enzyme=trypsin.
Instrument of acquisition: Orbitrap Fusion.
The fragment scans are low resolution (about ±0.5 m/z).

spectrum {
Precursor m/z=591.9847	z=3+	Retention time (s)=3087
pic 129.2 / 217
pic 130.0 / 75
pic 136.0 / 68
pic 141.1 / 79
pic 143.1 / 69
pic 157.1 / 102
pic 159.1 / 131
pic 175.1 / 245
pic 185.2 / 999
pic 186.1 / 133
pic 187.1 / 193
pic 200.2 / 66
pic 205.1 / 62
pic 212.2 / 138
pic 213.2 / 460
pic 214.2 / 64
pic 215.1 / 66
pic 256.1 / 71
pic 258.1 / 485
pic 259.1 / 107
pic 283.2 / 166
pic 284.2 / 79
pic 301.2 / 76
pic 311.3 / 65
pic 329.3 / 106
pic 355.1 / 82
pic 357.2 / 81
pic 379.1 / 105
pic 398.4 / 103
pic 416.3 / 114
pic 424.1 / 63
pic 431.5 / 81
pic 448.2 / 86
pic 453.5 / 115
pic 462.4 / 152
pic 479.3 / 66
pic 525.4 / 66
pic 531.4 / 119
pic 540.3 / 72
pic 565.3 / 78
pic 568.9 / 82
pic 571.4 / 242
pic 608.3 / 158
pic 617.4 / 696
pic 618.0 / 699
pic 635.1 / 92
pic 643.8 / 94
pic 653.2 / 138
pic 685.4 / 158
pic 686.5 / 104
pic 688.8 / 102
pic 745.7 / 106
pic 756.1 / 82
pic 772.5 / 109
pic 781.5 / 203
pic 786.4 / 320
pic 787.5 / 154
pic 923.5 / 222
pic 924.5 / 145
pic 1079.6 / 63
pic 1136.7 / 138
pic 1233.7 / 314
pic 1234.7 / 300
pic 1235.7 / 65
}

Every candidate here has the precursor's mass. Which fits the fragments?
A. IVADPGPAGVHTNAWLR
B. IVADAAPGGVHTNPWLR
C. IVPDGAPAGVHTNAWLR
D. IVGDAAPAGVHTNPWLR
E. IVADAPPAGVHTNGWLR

Choice B, IVADAAPGGVHTNPWLR.

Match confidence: secure
Fragment assignments: 157.1 [y1-H2O], 159.1 [W immonium], 175.1 [y1], 185.2 [a2], 200.2 [b4²⁺], 213.2 [b2], 256.1 [a3], 462.4 [y7²⁺], 531.4 [y9-H2O²⁺], 540.3 [y9²⁺], 568.9 [y10²⁺], 571.4 [y4], 617.4 [y11²⁺], 653.2 [y12²⁺], 685.4 [y5], 688.8 [y13²⁺], 745.7 [y14²⁺], 772.5 [y15-H2O²⁺], 781.5 [y15²⁺], 786.4 [y6], 787.5 [y6+i], 923.5 [y7], 924.5 [y7+i], 1079.6 [y9], 1136.7 [y10], 1233.7 [y11], 1234.7 [y11+i]